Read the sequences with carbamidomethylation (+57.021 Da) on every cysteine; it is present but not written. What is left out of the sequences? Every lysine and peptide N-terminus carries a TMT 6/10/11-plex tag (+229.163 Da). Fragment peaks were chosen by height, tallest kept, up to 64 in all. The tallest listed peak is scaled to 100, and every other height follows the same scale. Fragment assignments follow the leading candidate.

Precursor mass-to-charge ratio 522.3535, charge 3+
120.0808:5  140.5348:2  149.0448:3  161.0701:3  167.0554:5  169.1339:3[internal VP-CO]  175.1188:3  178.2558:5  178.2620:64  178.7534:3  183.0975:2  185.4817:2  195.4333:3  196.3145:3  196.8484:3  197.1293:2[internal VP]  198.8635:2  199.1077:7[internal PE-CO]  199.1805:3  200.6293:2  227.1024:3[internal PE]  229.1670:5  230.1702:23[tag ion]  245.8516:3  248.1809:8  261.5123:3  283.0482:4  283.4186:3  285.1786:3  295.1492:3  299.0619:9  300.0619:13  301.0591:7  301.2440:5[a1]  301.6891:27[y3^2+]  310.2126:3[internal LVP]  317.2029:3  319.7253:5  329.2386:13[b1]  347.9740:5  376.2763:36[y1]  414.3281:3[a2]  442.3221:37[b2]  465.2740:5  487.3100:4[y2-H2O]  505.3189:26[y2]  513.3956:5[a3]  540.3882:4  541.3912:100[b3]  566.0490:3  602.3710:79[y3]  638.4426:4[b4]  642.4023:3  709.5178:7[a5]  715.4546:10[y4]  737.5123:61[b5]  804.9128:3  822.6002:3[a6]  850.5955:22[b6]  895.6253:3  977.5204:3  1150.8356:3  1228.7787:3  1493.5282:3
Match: VLVPVLLPEK
Match probability: 99%
Also possible: none
PTMs: only the fixed ones
Chemical formula: C70[13C]8H135N13[15N]2O17
Matched intensity: 69%
Backbone bonds with an ion: 9 of 9
Precursor neutral mass: 1564.039 Da
Residues the ladder does not order: none

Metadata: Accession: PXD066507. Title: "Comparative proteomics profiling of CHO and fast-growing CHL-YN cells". Origin (species): Cricetulus griseus. Sample conditions: tmt channels: CHO-K1-IgG cells, CHL-YN-IgG cells, lung tissue (triplicates); fraction: 23. The digestion used trypsin. Mass spectrometer: Orbitrap Fusion Lumos. Fragmentation method: HCD.